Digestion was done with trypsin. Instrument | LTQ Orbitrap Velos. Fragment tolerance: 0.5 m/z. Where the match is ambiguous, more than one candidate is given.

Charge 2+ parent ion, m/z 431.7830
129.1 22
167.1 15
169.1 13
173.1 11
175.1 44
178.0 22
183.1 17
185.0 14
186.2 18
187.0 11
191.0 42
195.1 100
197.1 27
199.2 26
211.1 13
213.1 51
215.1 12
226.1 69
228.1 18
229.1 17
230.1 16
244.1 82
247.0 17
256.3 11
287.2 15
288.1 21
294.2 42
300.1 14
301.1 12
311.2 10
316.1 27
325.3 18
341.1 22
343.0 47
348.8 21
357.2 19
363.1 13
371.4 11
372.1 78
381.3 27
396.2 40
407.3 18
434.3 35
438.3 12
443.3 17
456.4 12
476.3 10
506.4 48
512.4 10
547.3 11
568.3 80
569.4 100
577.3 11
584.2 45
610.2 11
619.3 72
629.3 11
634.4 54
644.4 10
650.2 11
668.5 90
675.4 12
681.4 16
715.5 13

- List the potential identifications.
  {"GHVLVIPK": "confident, 99%"}

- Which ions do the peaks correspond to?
  244.1 [y2 +PK], 357.2 [y3 +I], 456.4 [y4 +V], 569.4 [y5 +L], 668.5 [y6 +V], 195.1 [b2 +GH], 294.2 [b3 +V], 407.3 [b4 +L], 506.4 [b5 +V], 619.3 [b6 +I], 129.1 [y1-H2O], 226.1 [y2-H2O], 167.1 [a2]

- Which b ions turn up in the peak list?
  b2, b3, b4, b5 and b6.

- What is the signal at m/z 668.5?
  The peak at m/z 668.5 is assigned to y6, which represents the last 6 residues (VLVIPK), charge 1+.

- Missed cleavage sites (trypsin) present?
  The peptide contains none.

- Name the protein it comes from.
  HIT domain family protein (CGC20_38830, A0A3S7WSU6), residues 38 to 45.